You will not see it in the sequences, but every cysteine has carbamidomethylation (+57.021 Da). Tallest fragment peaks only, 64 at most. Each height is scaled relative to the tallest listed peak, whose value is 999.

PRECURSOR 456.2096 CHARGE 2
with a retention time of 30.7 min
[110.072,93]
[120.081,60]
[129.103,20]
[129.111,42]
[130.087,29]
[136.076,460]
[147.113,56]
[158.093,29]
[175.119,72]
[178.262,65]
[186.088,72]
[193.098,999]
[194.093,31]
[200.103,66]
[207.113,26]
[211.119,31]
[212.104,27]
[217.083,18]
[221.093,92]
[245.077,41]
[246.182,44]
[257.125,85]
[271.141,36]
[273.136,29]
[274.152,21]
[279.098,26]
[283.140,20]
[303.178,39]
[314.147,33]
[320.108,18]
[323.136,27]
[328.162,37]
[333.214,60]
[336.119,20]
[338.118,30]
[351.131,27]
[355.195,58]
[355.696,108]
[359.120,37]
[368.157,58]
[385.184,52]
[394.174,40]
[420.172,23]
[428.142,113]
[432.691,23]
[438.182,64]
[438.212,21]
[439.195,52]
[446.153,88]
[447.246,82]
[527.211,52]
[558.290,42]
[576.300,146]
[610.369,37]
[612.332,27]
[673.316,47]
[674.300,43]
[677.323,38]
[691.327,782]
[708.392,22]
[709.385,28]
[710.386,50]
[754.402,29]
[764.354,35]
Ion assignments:
* 129.103 = y1-H2O
* 130.087 = y1-NH3
* 136.076 = imm Y
* 147.113 = y1
* 193.098 = a2
* 217.083 = internal-DE-CO
* 221.093 = b2
* 245.077 = internal-DE
* 246.182 = y2
* 279.098 = internal-YD
* 333.214 = y3
* 336.119 = b3
* 359.120 = internal-DEN
* 446.153 = internal-DENS
* 558.290 = y5-H2O
* 576.300 = y5
* 673.316 = y6-H2O
* 674.300 = y6-NH3
* 691.327 = y6
Proposed peptides:
1. GYDENSVK	0.95
Mods: none
Calculated mass: 910.4032 Da
Error: +1.6 ppm
Share of listed intensity explained: 60%
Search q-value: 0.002
Order taken from the database: G1-Y2, E4-N5

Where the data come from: The origin of the sample is Rhizobium etli CFN 42. Sample conditions: strain: CFN42; material: free-living cells; setting: free-living culture; time: 6 h growth; medium: minimal medium with ammonium chloride and succinate. Proteolysis: trypsin. MS instrument: LTQ | fragmentation: HCD.